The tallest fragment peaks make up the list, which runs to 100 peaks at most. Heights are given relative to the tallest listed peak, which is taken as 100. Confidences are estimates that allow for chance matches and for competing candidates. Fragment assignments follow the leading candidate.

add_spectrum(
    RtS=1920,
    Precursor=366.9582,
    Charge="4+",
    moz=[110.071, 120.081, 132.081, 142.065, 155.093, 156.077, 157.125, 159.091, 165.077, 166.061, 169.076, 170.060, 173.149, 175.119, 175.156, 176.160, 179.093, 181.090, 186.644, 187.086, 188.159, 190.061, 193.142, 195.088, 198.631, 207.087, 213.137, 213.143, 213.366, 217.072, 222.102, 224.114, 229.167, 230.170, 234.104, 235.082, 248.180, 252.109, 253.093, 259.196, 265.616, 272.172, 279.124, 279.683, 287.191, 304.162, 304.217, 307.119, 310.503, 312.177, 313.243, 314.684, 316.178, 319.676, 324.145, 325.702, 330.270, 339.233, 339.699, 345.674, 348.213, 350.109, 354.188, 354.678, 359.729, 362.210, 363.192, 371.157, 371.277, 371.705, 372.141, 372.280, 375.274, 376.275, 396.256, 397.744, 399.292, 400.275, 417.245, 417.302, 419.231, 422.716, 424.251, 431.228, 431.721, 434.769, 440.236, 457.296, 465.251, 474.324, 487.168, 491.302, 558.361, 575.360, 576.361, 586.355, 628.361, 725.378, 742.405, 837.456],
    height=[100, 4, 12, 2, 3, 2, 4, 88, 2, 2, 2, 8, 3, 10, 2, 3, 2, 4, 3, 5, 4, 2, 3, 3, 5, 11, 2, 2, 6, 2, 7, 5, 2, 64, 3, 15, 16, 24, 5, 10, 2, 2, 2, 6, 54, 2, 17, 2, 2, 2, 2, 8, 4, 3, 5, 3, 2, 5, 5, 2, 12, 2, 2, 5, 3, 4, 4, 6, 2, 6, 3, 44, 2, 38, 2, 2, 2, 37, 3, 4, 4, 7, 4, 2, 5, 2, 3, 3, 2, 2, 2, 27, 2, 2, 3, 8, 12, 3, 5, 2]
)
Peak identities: 376.275 y1 +K[TMT6plex]; 491.302 y2 +D; 628.361 y3 +H; 314.684 y3++; 742.405 y4 +N; 371.705 y4++; 440.236 y5++ +H; 287.191 b1 +[TMT6plex]-G; 400.275 b2 +I; 586.355 b3 +W; 362.210 b4++ +H; 837.456 b5 +N; 419.231 b5++; 725.378 y4-NH3; 363.192 y4-NH3++; 431.228 y5-H2O++; 431.721 y5-NH3++; 259.196 a1; 372.280 a2; 558.361 a3; 224.114 internal HN-CO; 252.109 internal HN; 253.093 internal HD; 324.145 internal WH; 110.071 imm H; 159.091 imm W; 230.170 whole tag
Ranking:
1) [TMT6plex]-GIWHNHDK[TMT6plex]: 0.99
PTMs: a TMT 6/10/11-plex tag on the N-terminus and a TMT 6/10/11-plex tag on K8
Elemental formula: C61[13C]8H103N17[15N]2O16
Mass error: -0.2 ppm
Cleavages seen: 7 of 7
Source protein: Creatine kinase S-type, mitochondrial (CKMT2, F6X8T2)
Residues: 398-405
Protein's organism: Equus caballus
Order not fixed by the main ion series: none

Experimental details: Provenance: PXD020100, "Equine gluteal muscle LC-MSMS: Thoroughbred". Sample: Equus caballus. Sample details: strain: Thoroughbred; material: gluteus medius muscle; mixed groups: 5 RER-susceptible and 5 control horses in one TMT11 multiplex. Protease: trypsin. Mass spectrometer used: Q Exactive HF.